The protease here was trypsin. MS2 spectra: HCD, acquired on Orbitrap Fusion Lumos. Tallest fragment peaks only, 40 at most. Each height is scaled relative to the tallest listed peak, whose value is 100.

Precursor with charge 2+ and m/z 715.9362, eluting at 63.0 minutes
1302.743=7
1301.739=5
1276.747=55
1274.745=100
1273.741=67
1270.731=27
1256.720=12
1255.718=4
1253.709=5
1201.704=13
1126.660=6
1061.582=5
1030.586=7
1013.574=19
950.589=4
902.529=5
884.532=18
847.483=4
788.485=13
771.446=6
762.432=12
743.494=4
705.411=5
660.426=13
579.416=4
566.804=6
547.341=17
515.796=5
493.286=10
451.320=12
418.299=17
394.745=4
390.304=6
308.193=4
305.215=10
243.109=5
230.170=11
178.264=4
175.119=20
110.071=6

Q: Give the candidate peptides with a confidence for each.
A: [TMTpro]-IEIQNQLLR
ID confidence: high, 99%
Also possible: none found

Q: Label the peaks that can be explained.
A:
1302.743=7 [?]
1301.739=5 [?]
1276.747=55 [?]
1274.745=100 [?]
1273.741=67 [?]
1270.731=27 [?]
1256.720=12 [?]
1255.718=4 [?]
1253.709=5 [?]
1201.704=13 [?]
1126.660=6 [?]
1061.582=5 [?]
1030.586=7 [b6]
1013.574=19 [y8]
950.589=4 [?]
902.529=5 [b5]
884.532=18 [y7]
847.483=4 [?]
788.485=13 [b4]
771.446=6 [y6]
762.432=12 [?]
743.494=4 [?]
705.411=5 [?]
660.426=13 [b3]
579.416=4 [?]
566.804=6 [?]
547.341=17 [b2]
515.796=5 [?]
493.286=10 [?]
451.320=12 [?]
418.299=17 [b1]
394.745=4 [?]
390.304=6 [a1]
308.193=4 [?]
305.215=10 [tag ion]
243.109=5 [?]
230.170=11 [?]
178.264=4 [?]
175.119=20 [y1]
110.071=6 [?]